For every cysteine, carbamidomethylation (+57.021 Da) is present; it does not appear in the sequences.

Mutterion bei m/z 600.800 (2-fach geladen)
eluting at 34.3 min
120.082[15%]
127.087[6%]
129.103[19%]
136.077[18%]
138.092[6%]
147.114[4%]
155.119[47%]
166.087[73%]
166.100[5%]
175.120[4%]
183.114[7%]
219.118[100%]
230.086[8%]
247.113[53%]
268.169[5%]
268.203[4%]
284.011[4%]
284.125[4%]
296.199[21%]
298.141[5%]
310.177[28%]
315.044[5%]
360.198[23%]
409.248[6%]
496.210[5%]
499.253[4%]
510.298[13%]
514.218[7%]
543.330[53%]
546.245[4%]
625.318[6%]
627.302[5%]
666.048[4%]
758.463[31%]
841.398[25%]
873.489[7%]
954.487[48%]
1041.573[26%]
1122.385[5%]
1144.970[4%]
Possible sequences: {"M[Oxidation]VISEDTVYK": "99%"}
Mods: oxidation on M1 | Elemental formula: C52H85N11O19S | Monoisotopic mass: 1199.5744 Da | Explained intensity: 52% | Bond coverage: 7 of 9 | Protein match: WD repeat-containing protein 76 (WDR76, Q9H967) | Precursor neutral mass: 1199.585 Da
Identified fragments:
  219.118 a_2
  247.113 b_2
  954.487 y_8
  310.177 y_2
  841.398 y_7
  360.198 b_3
  296.199 b_3-64
  129.103 y_1-18
  136.077 imm Y
  510.298 y_4
  183.114 b_2-64
  409.248 y_3
  625.318 y_5
  627.302 b_6-64
  147.114 y_1

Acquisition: The analysed material came from Homo sapiens. Precursors were fragmented using HCD.